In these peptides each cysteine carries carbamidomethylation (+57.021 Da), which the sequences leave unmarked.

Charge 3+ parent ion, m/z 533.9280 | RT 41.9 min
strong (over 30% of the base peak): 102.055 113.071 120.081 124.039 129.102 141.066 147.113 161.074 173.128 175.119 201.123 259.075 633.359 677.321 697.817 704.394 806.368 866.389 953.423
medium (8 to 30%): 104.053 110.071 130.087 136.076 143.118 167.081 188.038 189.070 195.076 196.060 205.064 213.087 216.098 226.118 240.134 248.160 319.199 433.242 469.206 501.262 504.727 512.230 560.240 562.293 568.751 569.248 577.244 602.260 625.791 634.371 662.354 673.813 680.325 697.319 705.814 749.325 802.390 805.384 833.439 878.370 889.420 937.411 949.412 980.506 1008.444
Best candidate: EM(ox)TNKFEAVTNATK
Confidence: confident, 99%
Mods: oxidation on M2
Molecular formula: C67H110N18O25S
Precursor error: +0.7 ppm
Bond coverage: 9 of 13
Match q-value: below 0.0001
Measured neutral mass: 1598.762 Da
Order not shown by the fragments: E1-M2, T3-K5, V9-T10
Assignments: {"y1-H2O": 129.10, "imm. F": 120.08, "a1": 102.06, "y7": 704.39, "y6": 633.36, "y1": 147.11, "b2-H2O": 259.08, "y8": 833.44, "b6-H2O": 749.33, "imm. M": 104.05, "b7-H2O": 878.37, "y9": 980.51, "y4": 433.24, "y2": 248.16, "b2-CH4SO": 213.09, "b8-H2O": 949.41, "y1-NH3": 130.09, "y12(2+)": 662.35, "b5-H2O": 602.26, "y3": 319.20}

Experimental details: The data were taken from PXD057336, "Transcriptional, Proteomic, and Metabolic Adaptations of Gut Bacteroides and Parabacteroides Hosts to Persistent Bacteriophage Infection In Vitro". Digestion was done with trypsin. The mass spectrometer used was Orbitrap Exploris 480, with HCD as the fragmentation method.